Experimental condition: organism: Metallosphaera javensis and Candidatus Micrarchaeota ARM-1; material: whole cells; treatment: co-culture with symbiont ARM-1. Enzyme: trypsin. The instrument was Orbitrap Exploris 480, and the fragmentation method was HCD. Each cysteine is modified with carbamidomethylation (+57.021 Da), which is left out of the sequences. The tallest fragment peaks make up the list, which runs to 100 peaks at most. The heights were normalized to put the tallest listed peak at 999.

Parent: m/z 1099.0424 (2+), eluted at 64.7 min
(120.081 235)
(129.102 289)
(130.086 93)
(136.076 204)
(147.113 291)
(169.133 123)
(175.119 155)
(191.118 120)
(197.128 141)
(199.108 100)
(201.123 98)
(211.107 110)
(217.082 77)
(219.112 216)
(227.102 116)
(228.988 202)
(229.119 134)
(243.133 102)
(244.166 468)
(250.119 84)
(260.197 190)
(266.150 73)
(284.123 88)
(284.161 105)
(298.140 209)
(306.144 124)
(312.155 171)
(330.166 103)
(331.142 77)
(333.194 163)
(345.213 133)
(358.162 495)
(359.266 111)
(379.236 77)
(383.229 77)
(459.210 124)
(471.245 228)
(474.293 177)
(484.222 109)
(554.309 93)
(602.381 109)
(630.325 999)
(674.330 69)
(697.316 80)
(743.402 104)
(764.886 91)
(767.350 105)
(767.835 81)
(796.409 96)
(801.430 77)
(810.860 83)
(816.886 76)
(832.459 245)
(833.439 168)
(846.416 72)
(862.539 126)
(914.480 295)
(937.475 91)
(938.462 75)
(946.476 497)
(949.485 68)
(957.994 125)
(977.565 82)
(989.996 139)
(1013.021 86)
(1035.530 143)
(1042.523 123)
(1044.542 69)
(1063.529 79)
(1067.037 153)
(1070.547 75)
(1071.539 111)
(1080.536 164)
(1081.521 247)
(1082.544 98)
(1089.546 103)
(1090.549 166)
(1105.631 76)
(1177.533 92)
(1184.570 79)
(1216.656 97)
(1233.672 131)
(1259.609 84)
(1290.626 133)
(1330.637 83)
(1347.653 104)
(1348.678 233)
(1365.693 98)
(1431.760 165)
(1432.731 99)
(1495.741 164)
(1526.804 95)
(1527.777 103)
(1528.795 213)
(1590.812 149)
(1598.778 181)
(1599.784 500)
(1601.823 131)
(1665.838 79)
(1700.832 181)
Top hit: AFSPEGLM(+15.99)DQQDFLKDVIK, probability 0.99
Modified residues: oxidation on M8
Precursor mass error: -3.2 ppm
Backbone bonds with an ion: 14 of 18
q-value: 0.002
Measured neutral mass: 2196.070 Da
Order not fixed by the main ion series: P4-E5, G6-L7, M8-D9, F13-L14
Peak identities: 147.113 is y1+ | 260.197 is y2+ | 359.266 is y3+ | 474.293 is y4+ | 602.381 is y5+ | 862.539 is y7+ | 977.565 is y8+ | 1105.631 is y9+ | 1233.672 is y10+ | 1495.741 is y12+ | 1665.838 is y14+ | 833.439 is y14++ | 946.476 is y16++ | 989.996 is y17++ | 1063.529 is y18++ | 219.112 is b2+ | 306.144 is b3+ | 129.102 is y1-H2O+ | 130.086 is y1-NH3+ | 1216.656 is y10-NH3+ | 1590.812 is y13-H2O+ | 796.409 is y13-NH3++ | 801.430 is y14-CH4SO++ | 914.480 is y16-CH4SO++ | 937.475 is y16-H2O++ | 957.994 is y17-CH4SO++ | 191.118 is a2+ | 284.123 is int. PEG | 120.081 is F immonium